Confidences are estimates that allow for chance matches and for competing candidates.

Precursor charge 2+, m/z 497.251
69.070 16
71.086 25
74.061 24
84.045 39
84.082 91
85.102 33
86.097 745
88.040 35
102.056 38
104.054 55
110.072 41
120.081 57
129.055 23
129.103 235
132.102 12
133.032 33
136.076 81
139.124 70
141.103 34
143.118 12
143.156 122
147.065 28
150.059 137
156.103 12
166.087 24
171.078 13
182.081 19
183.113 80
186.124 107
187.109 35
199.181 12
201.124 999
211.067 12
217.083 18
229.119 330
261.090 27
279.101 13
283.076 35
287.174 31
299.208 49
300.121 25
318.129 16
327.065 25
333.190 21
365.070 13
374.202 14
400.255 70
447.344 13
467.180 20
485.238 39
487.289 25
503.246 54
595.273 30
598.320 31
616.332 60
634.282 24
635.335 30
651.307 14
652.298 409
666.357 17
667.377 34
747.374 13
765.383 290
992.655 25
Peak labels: y1+ = 150.059, y2+ = 279.101, y4+ = 467.180, y5+ = 595.273, y6+ = 652.298, y7+ = 765.383, b2+ = 229.119, y2-H2O+ = 261.090, y6-H2O+ = 634.282, y7-H2O+ = 747.374, a1+ = 88.040, a2+ = 201.124, int. GK = 186.124, int. SE = 217.083, int. GKT = 287.174, int. IGK = 299.208, int. TSE-H2O = 300.121, int. TSE = 318.129, int. GKTS = 374.202, int. IGKT = 400.255, imm T = 74.061, imm E-H2O = 84.045, imm K-NH3 = 84.082, imm L/I = 86.097, imm E = 102.056, imm M = 104.054
Matches:
1. DLIGKTSEM (prob. 0.99)
PTMs: none | Calculated monoisotopic mass: 992.4848 Da | Share of listed intensity explained: 71% | Bonds covered: 6 of 8 | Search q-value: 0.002 | Protein: DNA polymerase zeta catalytic subunit (REV3L, O60673) | Location: 2535-2543 | Organism: Homo sapiens | Residues whose order the peaks leave open: D1-L2, T6-S7

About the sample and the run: The material is from Homo sapiens. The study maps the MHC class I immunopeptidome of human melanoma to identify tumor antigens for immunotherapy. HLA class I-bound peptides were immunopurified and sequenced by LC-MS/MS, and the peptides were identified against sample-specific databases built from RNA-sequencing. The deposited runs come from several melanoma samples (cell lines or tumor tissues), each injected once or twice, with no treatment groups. No enzymatic digestion preceded the measurement of these peptides. The spectra were recorded on orbitrap.